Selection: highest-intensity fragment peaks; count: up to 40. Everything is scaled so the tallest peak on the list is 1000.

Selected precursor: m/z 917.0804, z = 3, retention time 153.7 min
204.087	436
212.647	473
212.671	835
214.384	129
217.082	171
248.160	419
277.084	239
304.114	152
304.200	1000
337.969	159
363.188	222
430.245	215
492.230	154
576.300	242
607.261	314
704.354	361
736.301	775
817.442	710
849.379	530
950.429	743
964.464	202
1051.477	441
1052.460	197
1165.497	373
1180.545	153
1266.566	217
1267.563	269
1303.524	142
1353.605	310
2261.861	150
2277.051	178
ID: KSSSSVQLM[Oxidation]ESSESTNTTIEDEDTK (0.99)
Chemical formula: C108H181N29O52S
Share of listed intensity explained: 61%
Backbone bonds with an ion: 16 of 24
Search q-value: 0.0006
Order not shown by the fragments: K1-V6, E10-S11, T15-N16, T24-K25
Annotated peaks:
217.082: internal ES
248.160: y2
277.084: internal M[Oxidation]E
304.114: internal ESS
363.188: y3
492.230: y4
576.300: b6
607.261: y5
704.354: b7
736.301: y6
817.442: b8
849.379: y7
950.429: y8
964.464: b9
1051.477: y9
1180.545: b11
1266.566: y11
1267.563: b12
1353.605: y12

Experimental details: Species in the dataset: Callithrix jacchus and Mus musculus. Conditions of this sample: health: normal; time: adult; extract: postsynaptic density fraction. The digesting enzyme was trypsin. Tandem mass spectra were obtained on Q Exactive HF-X by means of HCD fragmentation.